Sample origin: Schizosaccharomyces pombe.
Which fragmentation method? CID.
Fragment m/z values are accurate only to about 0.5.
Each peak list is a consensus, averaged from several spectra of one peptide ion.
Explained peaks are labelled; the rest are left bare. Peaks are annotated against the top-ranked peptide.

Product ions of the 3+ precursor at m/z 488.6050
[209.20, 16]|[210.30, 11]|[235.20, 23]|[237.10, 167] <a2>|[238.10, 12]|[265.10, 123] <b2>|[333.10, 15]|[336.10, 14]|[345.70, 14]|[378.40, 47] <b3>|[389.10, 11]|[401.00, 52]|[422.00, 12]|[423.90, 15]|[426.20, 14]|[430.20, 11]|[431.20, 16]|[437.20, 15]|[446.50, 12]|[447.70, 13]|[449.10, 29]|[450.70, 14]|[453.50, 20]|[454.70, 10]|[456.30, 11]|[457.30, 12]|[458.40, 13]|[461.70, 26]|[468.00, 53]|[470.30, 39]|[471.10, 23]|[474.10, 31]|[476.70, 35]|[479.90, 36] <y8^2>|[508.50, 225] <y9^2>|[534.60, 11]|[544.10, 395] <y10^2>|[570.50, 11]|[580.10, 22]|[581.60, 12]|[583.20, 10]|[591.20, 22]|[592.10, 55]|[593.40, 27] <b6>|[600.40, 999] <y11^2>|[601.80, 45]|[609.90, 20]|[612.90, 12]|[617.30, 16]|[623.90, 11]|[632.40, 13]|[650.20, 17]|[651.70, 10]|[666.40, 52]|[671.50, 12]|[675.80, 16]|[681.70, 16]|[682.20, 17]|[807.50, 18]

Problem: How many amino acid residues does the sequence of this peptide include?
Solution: A total of 13 residues.

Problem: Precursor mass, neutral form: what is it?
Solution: The calculation (m/z − 1.00728) × 3 returns 1462.793 Da.

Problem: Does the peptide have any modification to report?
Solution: No modifications to list.

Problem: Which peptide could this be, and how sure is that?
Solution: TYLAGSSIHLVFR (99%)

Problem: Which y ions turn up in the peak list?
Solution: y8, y9, y10 and y11.

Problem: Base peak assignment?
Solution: The ion observed at m/z 600.40 is y11^2. It represents the last 11 residues (LAGSSIHLVFR), charge 2+.

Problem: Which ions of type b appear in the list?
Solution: b2, b3 and b6.

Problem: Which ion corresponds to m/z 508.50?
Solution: m/z 508.50 is due to y9^2, that is, the last 9 residues (GSSIHLVFR), charge 2+.